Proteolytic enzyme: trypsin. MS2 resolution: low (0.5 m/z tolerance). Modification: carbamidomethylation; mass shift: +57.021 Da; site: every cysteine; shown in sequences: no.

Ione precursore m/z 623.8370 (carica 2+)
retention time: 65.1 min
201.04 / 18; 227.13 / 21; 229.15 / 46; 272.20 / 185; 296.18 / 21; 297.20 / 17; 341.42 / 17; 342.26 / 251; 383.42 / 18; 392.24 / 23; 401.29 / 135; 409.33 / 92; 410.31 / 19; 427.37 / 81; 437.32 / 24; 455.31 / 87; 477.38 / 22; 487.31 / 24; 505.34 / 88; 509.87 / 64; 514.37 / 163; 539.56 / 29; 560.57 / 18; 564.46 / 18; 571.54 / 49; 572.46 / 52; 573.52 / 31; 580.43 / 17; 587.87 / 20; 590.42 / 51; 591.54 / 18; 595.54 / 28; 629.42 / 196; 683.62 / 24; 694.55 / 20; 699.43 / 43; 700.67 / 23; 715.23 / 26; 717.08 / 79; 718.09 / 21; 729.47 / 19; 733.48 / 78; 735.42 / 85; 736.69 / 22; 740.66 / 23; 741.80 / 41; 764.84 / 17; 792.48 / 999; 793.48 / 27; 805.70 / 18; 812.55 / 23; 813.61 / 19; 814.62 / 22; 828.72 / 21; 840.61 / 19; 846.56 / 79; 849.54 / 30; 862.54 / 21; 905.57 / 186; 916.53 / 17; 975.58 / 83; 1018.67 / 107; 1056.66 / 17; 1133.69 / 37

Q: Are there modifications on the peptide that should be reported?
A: Negative.

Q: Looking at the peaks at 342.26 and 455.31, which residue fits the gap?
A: The match is leucine or isoleucine (L/I): gap 113.05, residue mass 113.08.

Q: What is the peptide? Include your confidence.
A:
#1 IDLLYDIEPR | 0.99

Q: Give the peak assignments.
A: 229.15 [b2], 272.20 [y2], 342.26 [b3], 401.29 [y3], 427.37 [a4], 437.32 [b4-H2O], 455.31 [b4], 509.87 [y8^2], 514.37 [y4], 590.42 [a5], 629.42 [y5], 733.48 [b6], 792.48 [y6], 793.48 [y6 M+1], 846.56 [b7], 905.57 [y7], 975.58 [b8], 1018.67 [y8], 1133.69 [y9]